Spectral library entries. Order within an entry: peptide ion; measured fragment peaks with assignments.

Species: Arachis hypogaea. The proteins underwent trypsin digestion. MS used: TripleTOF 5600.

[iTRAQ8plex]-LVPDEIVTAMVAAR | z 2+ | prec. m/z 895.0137
<peaks>
[141.097,2%]
[143.100,3%]
[145.100,3%]
[147.109,2%]
[175.119,3%] y1
[201.180,4%]
[219.192,3%]
[259.092,1%]
[304.225,2%]
[305.209,6%]
[317.192,1%] y3
[342.132,4%] internal PDE
[390.303,5%] a1
[418.294,42%] b1
[455.213,2%] internal PDEI
[489.356,2%]
[489.376,3%] a2
[517.365,37%] b2
[554.288,2%]
[719.385,2%] y7
[818.446,3%] y8
[931.550,2%] y9
[1060.562,2%]
[1060.584,7%] y10
[1060.627,2%]
[1224.705,2%] b9-H2O
[1272.662,73%] y12
[1272.712,6%]
[1274.704,3%]
[1371.704,4%]
[1371.734,13%] y13
[1371.765,4%]
[1371.806,2%]
[1372.787,3%]
[1484.828,16%]
[1484.907,2%]
[1485.769,1%]
[1485.780,2%]
[1485.864,3%]
[1789.015,100%] parent
</peaks>
Match confidence: 0.99

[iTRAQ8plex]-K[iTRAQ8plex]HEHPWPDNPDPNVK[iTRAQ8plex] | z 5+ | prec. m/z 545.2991
<peaks>
[110.071,87%] Imm-H
[136.076,18%]
[139.086,17%]
[141.090,18%]
[141.101,20%]
[143.102,32%]
[147.110,19%]
[159.104,29%]
[161.110,16%]
[167.083,19%]
[171.113,20%]
[175.119,22%]
[201.182,100%]
[203.180,17%]
[213.086,46%]
[219.191,67%]
[221.194,23%]
[284.145,20%]
[293.078,18%]
[305.204,24%]
[305.209,30%] intact tag
[305.219,17%]
[323.222,48%]
[327.134,55%]
[345.218,18%]
[437.787,20%] b2++
[451.298,17%]
[451.320,70%] y1
[502.304,25%] b3++
[550.381,22%] y2
[581.352,19%]
[737.500,17%] b1
[809.477,17%]
[846.571,19%] a2
[1112.671,37%] a4
[1140.665,51%] b4
[1395.801,28%] a6
[1395.817,27%]
[1423.799,27%] b6
[1749.915,20%] b9
</peaks>
Match confidence: 0.99

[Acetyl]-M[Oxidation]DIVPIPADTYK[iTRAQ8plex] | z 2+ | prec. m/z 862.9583
<peaks>
[141.096,12%]
[143.100,12%]
[145.098,13%]
[147.110,15%]
[163.111,11%]
[175.118,11%]
[183.150,14%]
[190.054,49%] b1
[201.123,39%]
[201.180,35%]
[219.189,26%]
[221.193,12%]
[255.088,17%]
[305.079,82%] b2
[305.215,14%]
[323.219,11%]
[390.172,69%] a3
[418.163,100%] b3
[418.289,12%]
[451.317,61%] y1
[517.227,11%] b4
[614.382,14%] y2
[622.395,13%]
[715.422,19%] y3
[785.477,13%]
[831.455,14%] b8-CH4SO
[931.447,12%]
[970.505,12%]
[998.515,23%]
[998.532,18%]
[998.537,34%] y6
[998.557,59%]
[998.581,20%]
[1145.547,11%]
[1208.640,16%]
[1208.665,60%]
[1208.689,79%] y8
[1208.713,20%]
[1208.736,11%]
[1726.001,11%]
</peaks>
Match confidence: 0.99

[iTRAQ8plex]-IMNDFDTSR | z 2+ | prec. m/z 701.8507
<peaks>
[110.071,11%]
[134.092,8%]
[143.099,14%]
[145.102,14%]
[147.106,10%]
[175.119,16%] y1
[201.178,22%]
[201.190,8%]
[219.186,12%]
[219.197,10%]
[248.147,13%]
[250.150,34%]
[255.085,8%]
[259.091,11%]
[323.217,11%]
[333.161,12%]
[363.190,14%]
[363.203,15%] y3
[418.291,26%] b1
[451.312,25%]
[475.312,9%]
[625.290,19%] y5
[625.309,15%]
[726.432,8%]
[778.399,16%] b4
[789.391,9%]
[854.363,9%] y7
[877.474,9%]
[985.402,10%] y8
[985.434,12%]
[986.384,9%]
[1053.628,17%]
[1098.479,22%]
[1098.517,15%]
[1152.678,11%]
[1183.519,13%]
[1401.860,8%]
[1402.683,100%] parent
[1402.724,58%]
[1402.833,10%]
</peaks>
Match confidence: 0.99

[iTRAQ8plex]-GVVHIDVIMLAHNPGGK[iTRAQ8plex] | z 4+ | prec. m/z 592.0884
<peaks>
[110.071,100%] Imm-H
[136.076,8%]
[141.099,7%]
[143.101,9%]
[145.103,12%]
[147.110,6%]
[201.183,26%]
[205.190,6%]
[219.193,22%]
[252.106,7%] internal HN
[305.210,12%] intact tag
[328.188,11%] internal IDV
[362.234,26%] b1
[418.297,5%]
[433.307,16%] a2
[451.313,19%] y1
[451.333,9%]
[461.301,48%] b2
[508.336,7%] y2
[560.369,66%] b3
[565.351,13%]
[565.368,6%]
[662.403,6%]
[662.411,53%] y4
[662.440,12%]
[697.428,29%] b4
[697.435,13%]
[742.401,6%]
[776.456,6%] y5
[810.510,6%] b5
[845.451,5%]
[925.539,84%] b6
[996.601,9%]
[1024.606,52%] b7
[1109.701,8%] a8
[1137.689,29%] b8
[1137.736,7%]
[1268.724,21%] b9
[1381.804,6%] b10
[2365.374,6%]
</peaks>
Match confidence: 0.90